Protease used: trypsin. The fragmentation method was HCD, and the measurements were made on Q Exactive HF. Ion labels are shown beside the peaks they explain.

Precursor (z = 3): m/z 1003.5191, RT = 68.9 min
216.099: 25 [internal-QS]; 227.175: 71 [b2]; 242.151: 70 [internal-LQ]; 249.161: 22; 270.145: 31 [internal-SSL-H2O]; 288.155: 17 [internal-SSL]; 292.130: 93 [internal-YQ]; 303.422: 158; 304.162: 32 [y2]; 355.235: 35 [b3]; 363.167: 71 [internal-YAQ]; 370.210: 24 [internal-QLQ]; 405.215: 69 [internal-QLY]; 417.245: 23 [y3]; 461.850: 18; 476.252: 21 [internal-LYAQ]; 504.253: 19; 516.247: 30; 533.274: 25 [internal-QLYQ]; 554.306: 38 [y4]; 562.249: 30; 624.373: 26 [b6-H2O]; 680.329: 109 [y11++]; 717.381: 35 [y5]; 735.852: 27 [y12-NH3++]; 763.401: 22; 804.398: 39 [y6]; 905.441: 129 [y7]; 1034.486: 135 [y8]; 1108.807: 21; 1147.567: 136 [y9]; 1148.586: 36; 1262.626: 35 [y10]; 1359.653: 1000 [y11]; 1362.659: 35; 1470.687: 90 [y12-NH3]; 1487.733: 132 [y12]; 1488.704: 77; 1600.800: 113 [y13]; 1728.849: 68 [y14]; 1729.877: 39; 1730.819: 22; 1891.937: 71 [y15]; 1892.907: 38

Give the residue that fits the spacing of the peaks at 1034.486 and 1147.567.
It works out to 113.081, which fits leucine or isoleucine (L/I) (residue mass 113.084).

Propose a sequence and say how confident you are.
LLQSSLYAQLYQLQPDIETSYHIER
Conf.: 0.99

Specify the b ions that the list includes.
b2 and b3.